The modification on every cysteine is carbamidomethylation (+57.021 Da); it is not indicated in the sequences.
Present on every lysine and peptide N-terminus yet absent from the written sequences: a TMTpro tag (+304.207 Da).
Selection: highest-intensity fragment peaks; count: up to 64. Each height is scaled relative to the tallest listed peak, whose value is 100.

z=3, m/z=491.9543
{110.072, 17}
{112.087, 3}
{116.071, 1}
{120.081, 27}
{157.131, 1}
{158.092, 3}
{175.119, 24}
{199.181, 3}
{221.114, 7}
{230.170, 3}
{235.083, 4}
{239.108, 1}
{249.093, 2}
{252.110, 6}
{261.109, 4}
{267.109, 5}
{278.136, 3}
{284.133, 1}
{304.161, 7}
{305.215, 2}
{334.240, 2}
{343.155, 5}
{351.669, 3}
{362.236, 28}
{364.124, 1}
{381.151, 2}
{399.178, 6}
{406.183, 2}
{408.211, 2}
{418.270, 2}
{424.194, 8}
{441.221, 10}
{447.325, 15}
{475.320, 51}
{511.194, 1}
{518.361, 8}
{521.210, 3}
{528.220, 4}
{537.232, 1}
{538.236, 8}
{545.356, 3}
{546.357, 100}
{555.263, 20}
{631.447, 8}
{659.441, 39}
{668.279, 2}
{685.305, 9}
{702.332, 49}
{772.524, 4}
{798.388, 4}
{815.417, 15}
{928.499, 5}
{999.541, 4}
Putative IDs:
* GIALIFNHER - very high, 99%
Elemental formula: C61[13C]7H109N17[15N]2O17 | Monoisotopic mass: 1472.8424 Da | Precursor mass error: -0.9 ppm | Share of listed intensity explained: 94% | Bonds covered: 9 of 9 | Species: Homo sapiens | Neutral mass: 1472.841 Da
Ions assigned:
- 110.072: immonium H
- 112.087: immonium R-NH3
- 120.081: immonium F
- 158.092: y(1)-NH3
- 175.119: y(1)
- 221.114: y(3)++
- 252.110: internal NH
- 267.109: internal HE
- 278.136: y(4)++
- 304.161: y(2)
- 305.215: whole tag
- 334.240: a(1)
- 343.155: y(5)-NH3++
- 351.669: y(5)++
- 362.236: b(1)
- 381.151: internal NHE
- 399.178: internal FNH
- 408.211: y(6)++
- 424.194: y(3)-NH3
- 441.221: y(3)
- 447.325: a(2)
- 475.320: b(2)
- 518.361: a(3)
- 528.220: internal FNHE
- 538.236: y(4)-NH3
- 546.357: b(3)
- 555.263: y(4)
- 631.447: a(4)
- 659.441: b(4)
- 685.305: y(5)-NH3
- 702.332: y(5)
- 772.524: b(5)
- 798.388: y(6)-NH3
- 815.417: y(6)
- 928.499: y(7)
- 999.541: y(8)

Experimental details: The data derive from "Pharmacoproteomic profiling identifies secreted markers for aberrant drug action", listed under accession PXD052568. Sample: Homo sapiens. The sample: strain: HepaRG. The proteins had been digested by trypsin.